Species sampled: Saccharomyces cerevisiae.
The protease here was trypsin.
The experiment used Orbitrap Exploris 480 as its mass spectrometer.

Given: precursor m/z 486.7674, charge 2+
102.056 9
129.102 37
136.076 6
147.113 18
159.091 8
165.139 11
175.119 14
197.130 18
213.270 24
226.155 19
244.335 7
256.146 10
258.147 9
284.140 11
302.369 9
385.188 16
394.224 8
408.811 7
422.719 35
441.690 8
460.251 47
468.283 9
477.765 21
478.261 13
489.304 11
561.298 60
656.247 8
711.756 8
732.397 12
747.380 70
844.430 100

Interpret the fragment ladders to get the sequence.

Given a precursor m/z of 486.7674 and a charge of 2+, the neutral mass equals 971.520 Da.

y ladder from the C-terminus, baseline water + proton = 19.018:
y1 175.119: +156.101 = R
y 460.251: +285.132 = a gap that may be E + R, or V + W (this step gives no order)
y 561.298: +101.047 = T
y 747.380: +186.082 = W
y 844.430: +97.050 = P
Going from the last y ion to the whole peptide (MH+): 128.10 = K

These singly charged ions give only part of the sequence: KPWT[gap 285.132]R.

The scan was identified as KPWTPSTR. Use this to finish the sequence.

285.132 = PST (calculated 285.132)
Calculated mass 971.519 Da; observed 971.520 Da.

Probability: 99%
Ion assignments: 844.43 y7 | 747.38 y6 | 561.30 y5 | 460.25 y4 | 422.72 y7++ | 477.77 parent-H2O++ | 226.16 b2 | 385.19 int PWT | 175.12 y1 | 284.14 int PW | 256.15 int PW-CO | 159.09 imm. W | 394.22 b3-H2O